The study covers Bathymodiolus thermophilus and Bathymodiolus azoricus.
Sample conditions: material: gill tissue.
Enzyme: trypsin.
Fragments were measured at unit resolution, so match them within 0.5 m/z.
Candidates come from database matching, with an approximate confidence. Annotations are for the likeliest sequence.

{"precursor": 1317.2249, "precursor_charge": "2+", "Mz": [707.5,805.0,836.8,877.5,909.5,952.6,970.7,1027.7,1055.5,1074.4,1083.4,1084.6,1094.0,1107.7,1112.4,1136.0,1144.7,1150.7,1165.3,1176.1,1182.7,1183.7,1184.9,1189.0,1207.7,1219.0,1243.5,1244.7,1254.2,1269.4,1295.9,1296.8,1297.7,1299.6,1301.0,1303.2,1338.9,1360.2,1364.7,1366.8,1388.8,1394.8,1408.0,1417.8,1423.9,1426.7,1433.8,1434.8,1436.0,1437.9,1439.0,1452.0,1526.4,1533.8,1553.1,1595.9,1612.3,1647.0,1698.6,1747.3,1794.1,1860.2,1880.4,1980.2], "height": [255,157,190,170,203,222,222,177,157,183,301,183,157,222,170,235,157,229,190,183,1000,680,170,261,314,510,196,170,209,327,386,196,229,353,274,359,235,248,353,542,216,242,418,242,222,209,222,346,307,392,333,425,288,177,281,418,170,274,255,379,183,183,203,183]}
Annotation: 970.7 y9, 1182.7 y11, 1295.9 y12, 1366.8 y13, 1437.9 y14, 1083.4 b10, 1338.9 b13, 1452.0 b14, 1860.2 b18, 952.6 y9-H2O, 1533.8 y15-NH3, 1433.8 b14-H2O, 1647.0 b16-NH3, 1423.9 a14, 1183.7 y11 isotope, 1296.8 y12 isotope, 1439.0 y14 isotope
ID: LDGIIESLNQIAALPDPVGEITNLK (confidence 0.90)
Mods: none
Chemical formula: C117H197N29O39
Share of listed intensity explained: 34%
Bonds covered: 7 of 24
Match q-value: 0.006
Neutral mass: 2632.435 Da